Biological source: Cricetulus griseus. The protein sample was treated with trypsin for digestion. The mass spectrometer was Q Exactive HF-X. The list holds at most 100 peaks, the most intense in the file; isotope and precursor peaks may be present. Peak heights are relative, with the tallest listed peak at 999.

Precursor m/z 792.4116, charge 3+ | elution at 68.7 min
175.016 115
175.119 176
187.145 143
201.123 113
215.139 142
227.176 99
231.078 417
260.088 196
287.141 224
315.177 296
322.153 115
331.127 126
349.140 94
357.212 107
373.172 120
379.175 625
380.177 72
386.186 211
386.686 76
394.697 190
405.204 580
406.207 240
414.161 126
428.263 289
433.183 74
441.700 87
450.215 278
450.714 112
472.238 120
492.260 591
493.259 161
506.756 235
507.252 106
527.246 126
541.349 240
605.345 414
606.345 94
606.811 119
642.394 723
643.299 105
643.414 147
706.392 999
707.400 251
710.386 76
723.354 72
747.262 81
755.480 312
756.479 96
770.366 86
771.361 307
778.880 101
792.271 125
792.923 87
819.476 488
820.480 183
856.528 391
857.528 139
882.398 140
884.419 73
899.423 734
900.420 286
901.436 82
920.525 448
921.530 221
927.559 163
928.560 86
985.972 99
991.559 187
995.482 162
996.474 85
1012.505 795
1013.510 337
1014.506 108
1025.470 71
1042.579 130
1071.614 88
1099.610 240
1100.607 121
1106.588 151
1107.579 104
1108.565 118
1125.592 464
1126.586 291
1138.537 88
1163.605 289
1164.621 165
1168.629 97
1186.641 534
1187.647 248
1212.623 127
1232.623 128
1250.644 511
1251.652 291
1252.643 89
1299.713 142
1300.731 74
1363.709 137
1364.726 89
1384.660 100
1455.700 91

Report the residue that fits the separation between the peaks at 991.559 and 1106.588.
It works out to 115.029, which fits asparagine (N) with deamidation (residue mass 115.027).

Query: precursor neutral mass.
Taking the proton mass 1.00728 off the m/z and then multiplying by 3 gives 2374.213 Da.

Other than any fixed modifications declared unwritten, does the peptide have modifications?
Yes. To report: deamidation on N4, deamidation on N13 and oxidation on M21.

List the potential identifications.
KLDN(deam)GNQQLLSGN(deam)ATLTLIGM(ox)R
Confidence: very likely

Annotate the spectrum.
ion	m/z
y6	706.392
b9	1012.505
b8	899.423
y6-CH4SO	642.394
y3	379.175
y4	492.260
y12-CH4SO	1186.641
y12	1250.644
y7	819.476
b10	1125.592
y8	920.525
y5	605.345
y8-CH4SO	856.528
b9 M+1	1013.510
y7-CH4SO	755.480
b7	771.361
y3-CH4SO	315.177
b10 M+1	1126.586
y12 M+1	1251.652
y11	1163.605
y4-CH4SO	428.263
b8 M+1	900.420
b8++	450.215
y6 M+1	707.400
y12-CH4SO M+1	1187.647
y11-CH4SO	1099.610
y5-CH4SO	541.349
b9++	506.756
y8 M+1	921.530
b7++	386.186
int(SGN(deam))	260.088
y9	991.559
y7 M+1	820.480
y1	175.119
y9-CH4SO	927.559
b9-NH3	995.482
y4 M+1	493.259
y10	1106.588
int(TL-CO)	187.145
int(TL)	215.139
b8-NH3	882.398
y8-CH4SO M+1	857.528
y13	1363.709
y12-H2O	1232.623
b11	1212.623
int(SGN(deam)A)	331.127
y11-CH4SO M+1	1100.607
b4	472.238
int(LSGN(deam))	373.172
b11++	606.811
b10-NH3	1108.565
y2	322.153
int(LS)	201.123
b8++ M+1	450.714
b9 M+2	1014.506
b3	357.212
b6	643.299
b15++	778.880
b13	1384.660
int(LL)	227.176
y7-CH4SO M+1	756.479
y5 M+1	606.345
b14	1455.700
b8-NH3++	441.700
y9-CH4SO M+1	928.560
b15-NH3++	770.366
b7++ M+1	386.686
y3 M+1	380.177

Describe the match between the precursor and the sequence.
We calculate m/z 792.4127, so the error is -1.4 ppm.

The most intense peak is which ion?
m/z 706.392 represents y6, namely the last 6 residues (TLIGMR), charge 1+.

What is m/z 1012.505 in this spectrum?
What appears at m/z 1012.505 is b9, namely the first 9 residues (KLDNGNQQL), charge 1+.